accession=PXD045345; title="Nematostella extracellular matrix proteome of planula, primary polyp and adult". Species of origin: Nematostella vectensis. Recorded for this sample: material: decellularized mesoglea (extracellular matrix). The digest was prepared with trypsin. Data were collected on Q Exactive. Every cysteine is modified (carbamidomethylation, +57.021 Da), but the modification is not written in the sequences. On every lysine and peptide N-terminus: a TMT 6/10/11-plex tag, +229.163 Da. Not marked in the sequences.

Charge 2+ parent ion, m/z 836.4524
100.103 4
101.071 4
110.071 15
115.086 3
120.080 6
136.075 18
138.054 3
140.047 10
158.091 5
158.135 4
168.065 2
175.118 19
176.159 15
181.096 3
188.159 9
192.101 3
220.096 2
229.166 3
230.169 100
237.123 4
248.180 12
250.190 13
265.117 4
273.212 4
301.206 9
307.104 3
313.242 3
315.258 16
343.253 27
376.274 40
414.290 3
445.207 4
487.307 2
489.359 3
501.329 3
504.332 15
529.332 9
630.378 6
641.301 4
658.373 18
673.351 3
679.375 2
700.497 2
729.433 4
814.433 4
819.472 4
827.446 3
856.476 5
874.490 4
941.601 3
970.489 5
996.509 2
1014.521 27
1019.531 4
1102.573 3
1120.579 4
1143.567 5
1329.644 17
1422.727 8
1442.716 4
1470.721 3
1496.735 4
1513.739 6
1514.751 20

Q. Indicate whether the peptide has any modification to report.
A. None to report.

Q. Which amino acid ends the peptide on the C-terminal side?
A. Arginine (R)

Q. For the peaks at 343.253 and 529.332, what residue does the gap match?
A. The two peaks differ by 186.079; this matches tryptophan (W), residue mass 186.079.

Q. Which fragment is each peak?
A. y1 = 175.118; y8 = 1014.521; y9 = 1143.567; y10 = 1329.644; b1 = 343.253; b2 = 529.332; b3 = 658.373; b5 = 856.476; b6 = 1019.531; b7 = 1120.579; y1-17 = 158.091; y8-18 = 996.509; b7-18 = 1102.573; a1 = 315.258; a3 = 630.378; p-18(2+) = 827.446; imm Y = 136.075; whole tag = 230.169

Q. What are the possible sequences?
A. LWEPTYTITYR (0.99)

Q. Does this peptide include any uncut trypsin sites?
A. No, none.

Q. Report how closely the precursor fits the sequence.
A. Calculated m/z: 836.4508; error: +1.9 ppm.

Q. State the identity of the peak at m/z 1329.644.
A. m/z 1329.644 is y10: the last 10 residues (WEPTYTITYR), charge 1+.

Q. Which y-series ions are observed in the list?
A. y1, y8, y9 and y10.